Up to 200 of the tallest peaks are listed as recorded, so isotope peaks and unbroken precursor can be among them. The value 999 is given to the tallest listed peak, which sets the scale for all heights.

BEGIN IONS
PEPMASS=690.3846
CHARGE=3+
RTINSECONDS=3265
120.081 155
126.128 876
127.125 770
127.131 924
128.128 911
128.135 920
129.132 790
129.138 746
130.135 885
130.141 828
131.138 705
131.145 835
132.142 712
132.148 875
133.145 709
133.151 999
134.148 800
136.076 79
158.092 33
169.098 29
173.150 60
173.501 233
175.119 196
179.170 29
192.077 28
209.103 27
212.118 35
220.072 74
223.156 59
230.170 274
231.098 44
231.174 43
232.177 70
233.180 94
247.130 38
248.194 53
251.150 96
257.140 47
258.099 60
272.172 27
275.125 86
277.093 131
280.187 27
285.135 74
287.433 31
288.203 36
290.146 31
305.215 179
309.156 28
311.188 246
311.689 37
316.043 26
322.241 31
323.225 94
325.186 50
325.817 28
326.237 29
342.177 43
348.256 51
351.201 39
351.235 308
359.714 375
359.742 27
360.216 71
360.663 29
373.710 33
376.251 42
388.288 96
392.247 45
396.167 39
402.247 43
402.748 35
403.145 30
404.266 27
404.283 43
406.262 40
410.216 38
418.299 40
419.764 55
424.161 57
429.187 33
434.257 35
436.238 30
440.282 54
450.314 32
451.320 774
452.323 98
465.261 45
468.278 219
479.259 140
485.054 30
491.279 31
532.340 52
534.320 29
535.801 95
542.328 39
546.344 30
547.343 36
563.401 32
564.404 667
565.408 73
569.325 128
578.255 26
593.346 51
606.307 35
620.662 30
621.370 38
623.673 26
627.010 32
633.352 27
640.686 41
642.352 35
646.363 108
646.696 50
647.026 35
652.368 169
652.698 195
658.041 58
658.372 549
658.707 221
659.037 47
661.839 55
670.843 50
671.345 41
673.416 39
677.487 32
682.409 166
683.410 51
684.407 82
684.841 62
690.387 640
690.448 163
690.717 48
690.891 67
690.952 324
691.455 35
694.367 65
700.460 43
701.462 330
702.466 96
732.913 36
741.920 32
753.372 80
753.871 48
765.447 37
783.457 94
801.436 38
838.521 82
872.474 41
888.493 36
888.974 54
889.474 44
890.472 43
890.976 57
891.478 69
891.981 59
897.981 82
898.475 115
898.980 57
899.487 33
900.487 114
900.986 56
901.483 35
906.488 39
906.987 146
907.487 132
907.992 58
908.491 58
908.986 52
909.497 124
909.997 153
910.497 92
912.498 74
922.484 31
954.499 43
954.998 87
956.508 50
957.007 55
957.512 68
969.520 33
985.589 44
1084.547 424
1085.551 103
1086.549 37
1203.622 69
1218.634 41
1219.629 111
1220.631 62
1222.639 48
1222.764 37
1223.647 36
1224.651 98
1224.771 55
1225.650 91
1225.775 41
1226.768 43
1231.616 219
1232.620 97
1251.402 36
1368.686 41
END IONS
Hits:
#1 [TMTpro]-YTLTEGDFHHLK[TMTpro] [99%]
Chemical formula: C83[13C]14H147N19[15N]4O26 | Theoretical neutral mass: 2068.1239 Da | Precursor error: +3.9 ppm | Source protein: CACN subunit beta associated regulatory protein (Cbarp, F1MAS1)
Fragment ions: 451.320 = y1, 564.404 = y2, 701.462 = y3, 351.235 = y3^2, 838.521 = y4, 419.764 = y4^2, 985.589 = y5, 694.367 = y9^2, 801.436 = y11^2, 468.278 = b1, 569.325 = b2, 682.409 = b3, 783.457 = b4, 912.498 = b5, 969.520 = b6, 1084.547 = b7, 1231.616 = b8, 1368.686 = b9, 684.841 = b9^2, 753.372 = b10^2, 765.447 = b4-18, 440.282 = a1, 1203.622 = a8, 403.145 = internal-TEGD, 120.081 = imm(F), 136.076 = imm(Y), 305.215 = whole tag, 126.128 = tag reporter, 127.125 = tag reporter, 127.131 = tag reporter, 128.128 = tag reporter, 128.135 = tag reporter, 129.132 = tag reporter, 129.138 = tag reporter, 130.135 = tag reporter, 130.141 = tag reporter, 131.138 = tag reporter, 131.145 = tag reporter, 132.142 = tag reporter, 132.148 = tag reporter, 133.145 = tag reporter, 133.151 = tag reporter, 134.148 = tag reporter, 452.323 = y1 iso1, 565.408 = y2 iso1, 683.410 = b3 iso1, 702.466 = y3 iso1, 753.871 = b10^2 iso1, 1085.551 = b7 iso1, 1086.549 = b7 iso2, 1232.620 = b8 iso1

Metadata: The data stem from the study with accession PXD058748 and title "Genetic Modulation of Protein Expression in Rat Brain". Origin (species): Rattus norvegicus. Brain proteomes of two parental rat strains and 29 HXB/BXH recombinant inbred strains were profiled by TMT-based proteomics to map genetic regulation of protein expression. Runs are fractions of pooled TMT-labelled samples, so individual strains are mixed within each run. Experimental condition: material: whole brain. Digest: trypsin. The measurements used Orbitrap Fusion as the mass spectrometer and HCD for fragmentation.